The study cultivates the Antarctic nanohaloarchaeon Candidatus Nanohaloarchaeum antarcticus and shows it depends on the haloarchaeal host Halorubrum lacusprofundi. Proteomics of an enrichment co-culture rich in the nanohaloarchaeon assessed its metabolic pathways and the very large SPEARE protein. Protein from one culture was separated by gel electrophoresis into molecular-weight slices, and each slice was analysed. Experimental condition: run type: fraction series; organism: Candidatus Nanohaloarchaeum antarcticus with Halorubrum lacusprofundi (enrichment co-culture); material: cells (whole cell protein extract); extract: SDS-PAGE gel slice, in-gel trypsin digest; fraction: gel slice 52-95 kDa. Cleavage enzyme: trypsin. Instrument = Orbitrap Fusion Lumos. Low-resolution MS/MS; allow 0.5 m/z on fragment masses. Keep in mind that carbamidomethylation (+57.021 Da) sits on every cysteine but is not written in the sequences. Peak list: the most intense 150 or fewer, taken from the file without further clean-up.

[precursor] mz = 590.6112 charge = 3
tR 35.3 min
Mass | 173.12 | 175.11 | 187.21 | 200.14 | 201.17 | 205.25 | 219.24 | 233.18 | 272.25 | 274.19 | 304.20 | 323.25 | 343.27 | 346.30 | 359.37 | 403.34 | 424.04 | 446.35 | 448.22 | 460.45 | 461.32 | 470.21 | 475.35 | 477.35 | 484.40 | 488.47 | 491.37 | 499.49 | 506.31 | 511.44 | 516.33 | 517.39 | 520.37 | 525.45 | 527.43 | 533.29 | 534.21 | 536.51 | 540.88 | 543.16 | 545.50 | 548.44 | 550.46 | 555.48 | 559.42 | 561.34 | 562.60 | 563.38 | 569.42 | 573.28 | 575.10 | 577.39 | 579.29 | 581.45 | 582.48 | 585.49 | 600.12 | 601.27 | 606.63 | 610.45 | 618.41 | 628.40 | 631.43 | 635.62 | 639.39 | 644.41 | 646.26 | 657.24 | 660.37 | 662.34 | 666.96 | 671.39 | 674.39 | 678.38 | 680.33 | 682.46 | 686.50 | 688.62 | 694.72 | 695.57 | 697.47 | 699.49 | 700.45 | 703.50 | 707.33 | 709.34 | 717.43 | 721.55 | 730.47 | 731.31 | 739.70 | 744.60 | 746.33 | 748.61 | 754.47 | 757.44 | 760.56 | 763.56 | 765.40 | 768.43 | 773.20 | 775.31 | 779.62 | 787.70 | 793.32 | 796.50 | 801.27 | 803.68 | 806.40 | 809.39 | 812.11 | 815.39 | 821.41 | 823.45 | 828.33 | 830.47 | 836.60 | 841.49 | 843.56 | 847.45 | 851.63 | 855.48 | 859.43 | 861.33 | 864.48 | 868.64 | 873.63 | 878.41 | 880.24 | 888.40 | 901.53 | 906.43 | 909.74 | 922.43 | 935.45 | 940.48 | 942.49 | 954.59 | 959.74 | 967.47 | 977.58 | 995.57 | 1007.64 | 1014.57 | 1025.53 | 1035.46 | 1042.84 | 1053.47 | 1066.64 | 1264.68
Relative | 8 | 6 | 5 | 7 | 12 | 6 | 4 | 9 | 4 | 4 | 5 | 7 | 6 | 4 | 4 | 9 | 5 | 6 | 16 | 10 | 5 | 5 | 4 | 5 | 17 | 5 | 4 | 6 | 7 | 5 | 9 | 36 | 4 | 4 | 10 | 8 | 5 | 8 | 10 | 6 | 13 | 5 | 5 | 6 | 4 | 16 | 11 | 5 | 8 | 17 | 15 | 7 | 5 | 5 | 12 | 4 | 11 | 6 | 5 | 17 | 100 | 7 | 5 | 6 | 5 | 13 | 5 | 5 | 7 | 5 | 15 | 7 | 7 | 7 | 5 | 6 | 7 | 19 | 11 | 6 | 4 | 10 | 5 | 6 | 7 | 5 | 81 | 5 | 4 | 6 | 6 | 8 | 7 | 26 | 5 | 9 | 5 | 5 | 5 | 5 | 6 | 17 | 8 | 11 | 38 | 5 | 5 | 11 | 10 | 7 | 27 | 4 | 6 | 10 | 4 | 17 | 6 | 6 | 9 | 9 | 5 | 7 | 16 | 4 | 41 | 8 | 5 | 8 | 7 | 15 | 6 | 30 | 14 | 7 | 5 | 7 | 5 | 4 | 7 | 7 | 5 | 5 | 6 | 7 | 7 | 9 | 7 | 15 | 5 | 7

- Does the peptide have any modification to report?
  No modifications to list.

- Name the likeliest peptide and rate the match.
  TMICGDDLFVTNVER [firm]

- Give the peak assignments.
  [(175.11, "y1"), (233.18, "b2"), (304.20, "y2"), (346.30, "b3"), (403.34, "y3"), (506.31, "b4"), (517.39, "y4"), (527.43, "b9^2+"), (618.41, "y5"), (678.38, "b6"), (699.49, "y6-H2O"), (717.43, "y6"), (775.31, "b7-H2O"), (793.32, "b7"), (847.45, "y7-NH3"), (864.48, "y7"), (888.40, "b8-H2O"), (906.43, "b8"), (977.58, "y8"), (1035.46, "b9-H2O"), (1053.47, "b9"), (1264.68, "y11")]